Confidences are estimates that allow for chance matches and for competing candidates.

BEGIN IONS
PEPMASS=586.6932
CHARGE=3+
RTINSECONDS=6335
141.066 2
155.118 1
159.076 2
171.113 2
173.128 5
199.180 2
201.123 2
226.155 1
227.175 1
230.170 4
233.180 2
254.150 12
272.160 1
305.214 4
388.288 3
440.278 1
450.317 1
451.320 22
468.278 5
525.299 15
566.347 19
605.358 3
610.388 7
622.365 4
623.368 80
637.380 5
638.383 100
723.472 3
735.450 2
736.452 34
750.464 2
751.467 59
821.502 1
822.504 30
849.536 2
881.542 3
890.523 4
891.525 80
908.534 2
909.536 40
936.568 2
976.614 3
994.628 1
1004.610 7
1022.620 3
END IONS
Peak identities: 638.383 b3, 623.368 y3, 891.525 b6-H2O, 751.467 b4, 909.536 b6, 736.452 y4, 822.504 b5, 451.320 y1, 566.347 y2, 525.299 b2, 254.150 int LAS-H2O, 610.388 a3, 1004.610 b7-H2O, 173.128 int SI-CO, 468.278 b1, 305.214 intact tag, 881.542 a6, 1022.620 b7, 605.358 y3-H2O, 723.472 a4, 201.123 int SI, 199.180 int LL-CO, 141.066 int AS-H2O, 171.113 int GL, 849.536 y5, 159.076 int AS, 936.568 y6, 440.278 a1, 994.628 a7, 272.160 int LAS, 227.175 int LL
Leading candidate: (tmtpro)-YGLLASILGDK(tmtpro)
Certainty: 0.99
Mods: a TMTpro tag on the N-terminus and a TMTpro tag on K11
Molecular formula: C69[13C]14H138N14[15N]4O22
Error: -0.4 ppm
Matched intensity: 94%
Stretches of unproven order: none

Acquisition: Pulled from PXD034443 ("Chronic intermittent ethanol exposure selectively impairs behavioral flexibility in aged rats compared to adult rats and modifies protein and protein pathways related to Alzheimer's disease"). Material from Rattus norvegicus was analysed. Recorded for this sample: material: hippocampus; time: young adult (8 weeks old at start); tmt mix: ethanol gavage and water gavage rats; fraction: 1. Cleaved with trypsin. Data acquired on Q Exactive HF.